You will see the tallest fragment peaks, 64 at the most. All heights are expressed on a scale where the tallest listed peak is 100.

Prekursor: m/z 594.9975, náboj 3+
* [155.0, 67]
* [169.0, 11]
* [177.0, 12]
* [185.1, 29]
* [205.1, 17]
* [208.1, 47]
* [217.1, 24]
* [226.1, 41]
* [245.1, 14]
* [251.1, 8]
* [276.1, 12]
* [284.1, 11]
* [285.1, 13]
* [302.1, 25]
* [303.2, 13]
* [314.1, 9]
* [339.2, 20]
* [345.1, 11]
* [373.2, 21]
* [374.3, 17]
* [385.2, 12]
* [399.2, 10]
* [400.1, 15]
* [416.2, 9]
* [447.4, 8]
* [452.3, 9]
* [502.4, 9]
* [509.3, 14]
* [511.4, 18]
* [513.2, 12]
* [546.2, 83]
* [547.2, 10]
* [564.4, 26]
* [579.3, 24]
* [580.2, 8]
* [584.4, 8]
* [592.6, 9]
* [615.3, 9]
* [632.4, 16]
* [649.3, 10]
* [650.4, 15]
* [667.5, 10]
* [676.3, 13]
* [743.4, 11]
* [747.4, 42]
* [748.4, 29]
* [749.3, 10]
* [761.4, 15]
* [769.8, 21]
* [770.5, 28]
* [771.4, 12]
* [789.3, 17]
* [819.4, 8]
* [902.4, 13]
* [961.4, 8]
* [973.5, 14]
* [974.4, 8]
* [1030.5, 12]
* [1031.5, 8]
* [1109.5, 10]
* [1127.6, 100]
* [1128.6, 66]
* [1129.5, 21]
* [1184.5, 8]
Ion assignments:
155.0	y1 +K(+8)
226.1	y2 +A
339.2	y3 +L
452.3	y4 +L
615.3	y5 +Y
743.4	y6 +Q
973.5	y8 +TE
1030.5	y9 +G
1127.6	y10 +P
564.4	y10^2
632.4	y11^2 +K(+8)
546.2	y15^3
245.1	b2 +FP
302.1	b3 +G
208.1	y2-H2O
284.1	b3-H2O
447.4	b9-H2O^2
217.1	a2
974.4	y8+i
1031.5	y9+i
1128.6	y10+i
Sequence: FPGFAK(+8)PGTEQYLLAK(+8) - 99%
Formula: C73[13C]12H127N15[15N]4O22
Calculated monoisotopic mass: 1781.9687 Da
Protein: Sorting nexin-9 (SNX9, Q9Y5X1)
Protein's organism: Homo sapiens
Stretches of unproven order: F4-A5, T9-E10

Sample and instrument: Sample origin: Homo sapiens. Instrument: Orbitrap Fusion. Expect fragment mass errors of up to 0.5 m/z.